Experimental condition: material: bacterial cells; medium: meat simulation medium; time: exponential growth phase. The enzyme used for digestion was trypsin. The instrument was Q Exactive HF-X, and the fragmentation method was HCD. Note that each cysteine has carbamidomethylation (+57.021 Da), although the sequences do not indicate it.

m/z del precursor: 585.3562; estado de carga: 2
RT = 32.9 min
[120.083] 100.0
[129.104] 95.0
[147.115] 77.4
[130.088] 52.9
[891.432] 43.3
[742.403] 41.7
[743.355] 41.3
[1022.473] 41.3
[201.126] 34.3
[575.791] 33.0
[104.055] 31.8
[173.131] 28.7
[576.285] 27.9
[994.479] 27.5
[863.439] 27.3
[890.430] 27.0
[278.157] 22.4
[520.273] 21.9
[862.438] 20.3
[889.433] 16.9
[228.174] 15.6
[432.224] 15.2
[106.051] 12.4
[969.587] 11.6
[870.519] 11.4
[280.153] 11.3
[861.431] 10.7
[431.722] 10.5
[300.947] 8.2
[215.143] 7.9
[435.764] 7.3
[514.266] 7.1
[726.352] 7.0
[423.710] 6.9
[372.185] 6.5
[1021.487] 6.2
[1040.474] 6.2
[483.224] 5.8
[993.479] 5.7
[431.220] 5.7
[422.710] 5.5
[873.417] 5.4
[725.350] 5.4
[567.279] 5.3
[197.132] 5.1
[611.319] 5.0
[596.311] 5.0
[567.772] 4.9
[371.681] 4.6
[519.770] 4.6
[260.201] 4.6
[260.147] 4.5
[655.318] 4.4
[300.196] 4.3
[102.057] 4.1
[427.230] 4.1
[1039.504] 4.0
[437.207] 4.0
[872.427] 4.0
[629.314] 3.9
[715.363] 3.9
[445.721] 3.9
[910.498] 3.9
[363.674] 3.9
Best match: TVVKPANEAIK
Estimated probability: 99%
Chemical formula: C52H92N14O16; Theoretical neutral mass: 1168.6816 Da; Precursor mass error: +13.9 ppm; Intensity explained: 31%; Bond coverage: 4 of 10; Cleavage: one end was not made by the enzyme; Residues the ladder does not order: T1-V2, K4-A9
Matched peaks: 129.104 -> y1-18, 147.115 -> y1, 130.088 -> y1-17, 201.126 -> b2, 173.131 -> a2, 969.587 -> y9, 870.519 -> y8, 435.764 -> y8^2, 483.224 -> int(PANEA), 596.311 -> int(PANEAI), 260.201 -> y2, 300.196 -> b3, 102.057 -> immonium E